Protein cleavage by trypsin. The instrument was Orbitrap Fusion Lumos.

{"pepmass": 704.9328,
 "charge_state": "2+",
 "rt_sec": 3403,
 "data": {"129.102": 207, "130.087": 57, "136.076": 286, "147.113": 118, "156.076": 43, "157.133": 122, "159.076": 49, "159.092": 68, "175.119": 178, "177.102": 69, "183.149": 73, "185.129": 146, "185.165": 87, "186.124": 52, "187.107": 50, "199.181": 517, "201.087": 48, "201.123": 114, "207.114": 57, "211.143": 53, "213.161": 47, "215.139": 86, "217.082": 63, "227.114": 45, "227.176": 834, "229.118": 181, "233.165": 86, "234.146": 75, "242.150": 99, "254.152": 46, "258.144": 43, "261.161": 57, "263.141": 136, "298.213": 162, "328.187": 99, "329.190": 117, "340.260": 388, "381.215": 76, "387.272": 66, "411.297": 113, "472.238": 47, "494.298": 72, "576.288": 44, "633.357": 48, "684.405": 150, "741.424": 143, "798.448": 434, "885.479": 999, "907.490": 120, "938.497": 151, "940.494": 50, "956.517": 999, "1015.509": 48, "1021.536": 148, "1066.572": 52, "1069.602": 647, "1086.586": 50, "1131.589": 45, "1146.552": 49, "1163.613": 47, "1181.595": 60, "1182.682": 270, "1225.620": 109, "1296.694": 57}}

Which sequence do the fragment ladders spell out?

The neutral mass of the precursor (m/z 704.9328, 2+) is 1407.851 Da.

y series, reading in from the C-terminus, initial value water plus a proton (19.018):
y1 175.119: +156.101 = R
y3 387.272: +212.153 = a gap that may be L/I + V (this step gives no order)
y ion 684.405: +297.133 = an open gap
y ion 741.424: +57.019 = G
y ion 798.448: +57.024 = G
y ion 885.479: +87.031 = S
y ion 956.517: +71.038 = A
y ion 1069.602: +113.085 = L/I
y ion 1182.682: +113.080 = L/I
From the last y ion to the whole peptide (MH+): 226.18 = a gap consistent with L/I + L/I

b ladder, read from the N-terminal end, beginning with a proton (1.007):
b2 227.176: +226.169 = a gap consistent with L/I + L/I
b3 340.260: +113.084 = L/I

Together the steps give [226.169 Da]LLASGG[297.133 Da][212.153 Da]R, with each open stretch written as its mass. Leu and Ile weigh the same, so both are written L.

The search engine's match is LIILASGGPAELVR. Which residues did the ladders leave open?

226.169 Da is LI, whose residues add up to 226.168.
297.133 Da is PAE, whose residues add up to 297.132.
212.153 Da is LV, whose residues add up to 212.152.
Whole peptide: calculated 1407.845 Da, measured 1407.851.

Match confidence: 0.99
Labelled peaks: 157.13 = int. LA-CO, 159.08 = int. AS, 175.12 = y(1), 185.13 = int. LA, 185.17 = int. LV-CO, 199.18 = a(2), 201.09 = int. AE, 213.16 = int. LV, 227.18 = b(2), 298.21 = int. ILA, 340.26 = b(3), 387.27 = y(3), 411.30 = int. IILA, 684.41 = y(6), 741.42 = y(7), 798.45 = y(8), 885.48 = y(9), 956.52 = y(10), 1069.60 = y(11), 1182.68 = y(12)